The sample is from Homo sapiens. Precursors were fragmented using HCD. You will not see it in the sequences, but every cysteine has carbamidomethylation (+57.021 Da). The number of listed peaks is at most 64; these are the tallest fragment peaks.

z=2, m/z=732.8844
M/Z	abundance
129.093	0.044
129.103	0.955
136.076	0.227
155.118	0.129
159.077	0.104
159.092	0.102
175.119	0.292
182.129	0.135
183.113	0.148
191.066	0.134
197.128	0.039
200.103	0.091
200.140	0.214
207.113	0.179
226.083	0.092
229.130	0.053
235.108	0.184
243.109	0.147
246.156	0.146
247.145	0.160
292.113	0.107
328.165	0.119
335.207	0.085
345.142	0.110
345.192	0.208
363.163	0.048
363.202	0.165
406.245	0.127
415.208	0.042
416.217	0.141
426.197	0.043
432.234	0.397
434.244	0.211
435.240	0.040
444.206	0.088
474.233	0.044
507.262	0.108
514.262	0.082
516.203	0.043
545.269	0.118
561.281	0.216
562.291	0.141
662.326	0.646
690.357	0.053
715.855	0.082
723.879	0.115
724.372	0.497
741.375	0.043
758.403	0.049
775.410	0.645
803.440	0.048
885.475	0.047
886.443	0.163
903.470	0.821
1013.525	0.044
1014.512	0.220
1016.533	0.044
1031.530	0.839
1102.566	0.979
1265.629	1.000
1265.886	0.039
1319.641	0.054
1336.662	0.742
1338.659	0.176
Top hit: KAYAQQLTEWAR - very high
Modified residues: none | Calculated monoisotopic mass: 1463.7521 Da | Mass error: +1.5 ppm | Bonds covered: 11 of 11 | Protein match: Protein kinase C and casein kinase substrate in neurons protein 2 (PACSIN2, Q9UNF0) | Order not shown by the fragments: none
Matched peaks: 175.119 y1 +R; 246.156 y2 +A; 432.234 y3 +W; 561.281 y4 +E; 662.326 y5 +T; 775.410 y6 +L; 903.470 y7 +Q; 1031.530 y8 +Q; 1102.566 y9 +A; 1265.629 y10 +Y; 1336.662 y11 +A; 200.140 b2 +KA; 363.202 b3 +Y; 434.244 b4 +A; 690.357 b6 +QQ; 803.440 b7 +L; 229.130 y2-NH3; 415.208 y3-NH3; 886.443 y7-NH3; 1013.525 y8-H2O; 507.262 y8-H2O^2+; 1319.641 y11-NH3; 182.129 b2-H2O; 183.113 b2-NH3; 345.192 b3-H2O; 545.269 b5-NH3; 335.207 a3; 406.245 a4; 723.879 precursor-H2O^2+; 724.372 precursor-NH3^2+; 200.103 internal AQ; 207.113 internal AY-CO; 235.108 internal AY; 328.165 internal AQQ; 136.076 imm(Y); 159.092 imm(W)